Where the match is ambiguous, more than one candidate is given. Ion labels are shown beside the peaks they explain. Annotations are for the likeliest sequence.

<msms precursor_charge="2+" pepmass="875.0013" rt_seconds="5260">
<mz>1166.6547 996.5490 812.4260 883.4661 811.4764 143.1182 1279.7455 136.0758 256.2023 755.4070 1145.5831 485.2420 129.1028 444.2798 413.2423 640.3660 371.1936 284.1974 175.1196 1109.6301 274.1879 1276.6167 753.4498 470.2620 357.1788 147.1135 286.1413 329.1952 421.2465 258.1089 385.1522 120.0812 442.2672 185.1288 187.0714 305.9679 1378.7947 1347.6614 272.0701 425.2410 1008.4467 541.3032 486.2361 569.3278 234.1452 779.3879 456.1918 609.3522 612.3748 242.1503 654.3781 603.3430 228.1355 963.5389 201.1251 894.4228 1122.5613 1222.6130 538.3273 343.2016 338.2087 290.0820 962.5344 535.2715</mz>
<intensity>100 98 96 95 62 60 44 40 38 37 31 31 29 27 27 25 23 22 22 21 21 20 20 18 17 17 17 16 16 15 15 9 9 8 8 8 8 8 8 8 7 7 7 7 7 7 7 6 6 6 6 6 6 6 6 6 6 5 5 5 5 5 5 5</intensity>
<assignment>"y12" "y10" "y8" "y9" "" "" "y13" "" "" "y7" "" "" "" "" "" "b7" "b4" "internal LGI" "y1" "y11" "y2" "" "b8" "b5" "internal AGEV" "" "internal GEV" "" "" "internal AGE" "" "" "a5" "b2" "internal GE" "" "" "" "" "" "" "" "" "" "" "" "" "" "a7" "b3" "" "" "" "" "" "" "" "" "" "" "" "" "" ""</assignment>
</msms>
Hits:
1. LAGEVLGIIAGPSPAEVR: 0.99
PTMs: none; Formula: C78H133N21O24; Calculated monoisotopic mass: 1747.9832 Da; Mass error: +2.8 ppm; Share of listed intensity explained: 54%; Source protein: Ethanolamine carboxysome structural protein (eutL, Q187M5); Species: Clostridioides difficile; Measured neutral mass: 1747.988 Da
Probably mixed in: EC[+57.0215]LAMGADDAILLSDR [z=2] - 290.0820 b2, 603.3430 y5, 1145.5831 y11, 1276.6167 y12, 1347.6614 y13

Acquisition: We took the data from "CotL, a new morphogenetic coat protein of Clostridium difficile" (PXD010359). The sample was obtained from Clostridioides difficile 630. Experimental condition: strain: 630; material: spores; extract: total spore proteins, urea 8 M. Protease for the digest: trypsin. Fragmentation by HCD; spectra measured on Q Exactive HF.